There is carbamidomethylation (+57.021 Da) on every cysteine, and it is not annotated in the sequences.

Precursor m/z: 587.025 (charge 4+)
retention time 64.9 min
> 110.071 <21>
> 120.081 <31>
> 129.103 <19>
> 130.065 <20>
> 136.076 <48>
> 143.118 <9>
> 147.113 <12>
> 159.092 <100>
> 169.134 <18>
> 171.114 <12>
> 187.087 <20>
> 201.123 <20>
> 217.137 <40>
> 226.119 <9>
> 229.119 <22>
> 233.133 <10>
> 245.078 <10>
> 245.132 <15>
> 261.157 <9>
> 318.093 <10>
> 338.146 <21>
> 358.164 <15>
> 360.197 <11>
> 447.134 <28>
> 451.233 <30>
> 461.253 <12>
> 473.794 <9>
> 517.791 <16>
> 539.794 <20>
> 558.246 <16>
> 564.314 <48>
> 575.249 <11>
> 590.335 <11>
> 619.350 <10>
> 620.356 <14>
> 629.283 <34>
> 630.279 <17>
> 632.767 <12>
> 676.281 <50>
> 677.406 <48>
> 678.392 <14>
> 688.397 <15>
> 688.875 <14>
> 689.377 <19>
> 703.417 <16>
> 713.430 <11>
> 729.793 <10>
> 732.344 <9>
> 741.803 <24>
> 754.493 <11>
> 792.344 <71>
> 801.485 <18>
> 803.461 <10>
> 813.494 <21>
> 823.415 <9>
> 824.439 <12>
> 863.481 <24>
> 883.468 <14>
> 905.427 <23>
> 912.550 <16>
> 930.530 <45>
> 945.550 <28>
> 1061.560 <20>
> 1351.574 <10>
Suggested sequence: AEHILLWMSDDEIYANCHK (confident, 99%)
Mods: only the fixed ones
Matched intensity: 50%
Protein match: Cullin-7 (Cul7, Q8VE73)
Protein positions: 61-79
Taxon: Mus musculus
Neutral mass: 2344.071 Da
Assigned peaks: immonium H 110.071, y1-H2O+ 129.103, immonium Y 136.076, y1+ 147.113, immonium W 159.092, b4++ 226.119, int(DE) 245.078, int(SDD) 318.093, b3+ 338.146, int(SDDE) 447.134, b4+ 451.233, y4+ 558.246, b5+ 564.314, y9++ 575.249, y5+ 629.283, y10++ 632.767, y11++ 676.281, b6+ 677.406, y12++ 741.803, y6+ 792.344, b7+ 863.481, y7+ 905.427, y11+ 1351.574
Probable second peptide in the scan: VEEIICGLIK (2+), giving b2+ 229.119, b3+ 358.164, y5+ 590.335, y6+ 703.417, y8+ 945.550

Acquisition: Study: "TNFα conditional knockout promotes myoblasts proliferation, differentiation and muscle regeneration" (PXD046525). organism=Mus musculus. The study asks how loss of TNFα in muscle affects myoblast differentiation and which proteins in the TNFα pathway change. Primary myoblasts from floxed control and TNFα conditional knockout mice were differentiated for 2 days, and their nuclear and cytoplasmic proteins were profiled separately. Recorded for this sample: material: primary myoblasts; genotype: floxed control (Tnf flox); time: 2 days differentiation; extract: cytoplasmic protein fraction. Digestion: trypsin. Spectra were recorded on Orbitrap Exploris 480 using HCD fragmentation.